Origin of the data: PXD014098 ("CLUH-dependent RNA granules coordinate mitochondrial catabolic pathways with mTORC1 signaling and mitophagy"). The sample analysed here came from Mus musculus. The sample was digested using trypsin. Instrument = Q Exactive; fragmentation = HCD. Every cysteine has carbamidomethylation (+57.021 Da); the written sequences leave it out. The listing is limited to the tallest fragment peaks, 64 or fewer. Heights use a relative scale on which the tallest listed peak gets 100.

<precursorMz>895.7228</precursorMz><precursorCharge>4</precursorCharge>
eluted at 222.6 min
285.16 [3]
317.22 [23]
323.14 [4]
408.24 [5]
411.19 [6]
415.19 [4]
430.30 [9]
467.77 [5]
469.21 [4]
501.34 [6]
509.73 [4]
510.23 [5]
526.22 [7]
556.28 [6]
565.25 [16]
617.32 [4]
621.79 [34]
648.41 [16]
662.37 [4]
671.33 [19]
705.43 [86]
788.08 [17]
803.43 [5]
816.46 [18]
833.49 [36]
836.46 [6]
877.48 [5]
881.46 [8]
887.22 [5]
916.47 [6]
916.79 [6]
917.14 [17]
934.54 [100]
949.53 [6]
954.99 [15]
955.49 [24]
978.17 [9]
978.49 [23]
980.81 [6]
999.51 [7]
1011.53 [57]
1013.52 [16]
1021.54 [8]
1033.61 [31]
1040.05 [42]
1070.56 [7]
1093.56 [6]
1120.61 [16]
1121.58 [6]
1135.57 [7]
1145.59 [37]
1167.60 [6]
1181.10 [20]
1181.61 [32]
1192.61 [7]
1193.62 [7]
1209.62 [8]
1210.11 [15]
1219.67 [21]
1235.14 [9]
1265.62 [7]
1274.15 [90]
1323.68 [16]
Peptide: MVCMREPPQLVLGLHFLGPNAGEVTQGFALGIK
Match confidence: very high
Not ruled out: none in contention
Chemical formula: C161H259N43O43S3
Calculated mass: 3578.8564 Da
Precursor mass error: +1.6 ppm
Matched intensity: 79%
Protein match: Thioredoxin reductase 2, mitochondrial (Txnrd2, Q9JLT4)
Protein positions: 450-482
Organism: Mus musculus
Labelled peaks: {"317.22": "y3", "430.30": "y4", "467.77": "y9^2+", "469.21": "int PNAGE", "501.34": "y5", "565.25": "b9^2+", "621.79": "b10^2+", "648.41": "y6", "671.33": "b11^2+", "705.43": "y7", "816.46": "y8-NH3", "833.49": "y8", "836.46": "y17^2+", "881.46": "b15^2+", "916.47": "b25^3+", "934.54": "y9", "954.99": "b16^2+", "955.49": "b16^2+ 13C", "978.17": "b27^3+", "978.49": "b27^3+ 13C", "1011.53": "b17^2+", "1033.61": "y10", "1040.05": "b18^2+", "1145.59": "b20^2+", "1181.10": "b21^2+", "1181.61": "b21^2+ 13C", "1209.62": "b22^2+", "1210.11": "b22^2+ 13C", "1219.67": "y12", "1265.62": "b23-NH3^2+", "1274.15": "b23^2+", "1323.68": "b24^2+"}